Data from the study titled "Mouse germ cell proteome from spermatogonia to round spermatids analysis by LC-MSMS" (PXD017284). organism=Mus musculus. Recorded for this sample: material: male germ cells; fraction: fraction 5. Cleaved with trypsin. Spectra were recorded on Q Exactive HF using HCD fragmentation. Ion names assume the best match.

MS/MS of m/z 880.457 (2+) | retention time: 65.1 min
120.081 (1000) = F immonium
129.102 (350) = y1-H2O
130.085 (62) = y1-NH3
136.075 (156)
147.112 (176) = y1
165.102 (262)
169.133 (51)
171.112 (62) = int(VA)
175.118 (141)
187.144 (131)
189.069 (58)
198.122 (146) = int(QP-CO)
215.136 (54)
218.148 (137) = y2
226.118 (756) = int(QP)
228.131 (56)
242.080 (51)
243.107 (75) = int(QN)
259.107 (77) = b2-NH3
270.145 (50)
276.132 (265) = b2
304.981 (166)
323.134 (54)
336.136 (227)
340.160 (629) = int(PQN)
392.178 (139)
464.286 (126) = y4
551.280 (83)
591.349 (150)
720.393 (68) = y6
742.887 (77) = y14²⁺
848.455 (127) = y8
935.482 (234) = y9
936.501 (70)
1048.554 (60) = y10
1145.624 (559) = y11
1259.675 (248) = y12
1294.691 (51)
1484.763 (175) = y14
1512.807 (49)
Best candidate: FQPQNPLSGAQQFVAK - confident, 99%
Modifications: none
Calculated monoisotopic mass: 1758.9053 Da
Share of listed intensity explained: 73%
Backbone bonds with an ion: 10 of 15
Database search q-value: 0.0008
Order not shown by the fragments: F1-Q2, P3-Q4, G9-A10, F13-V14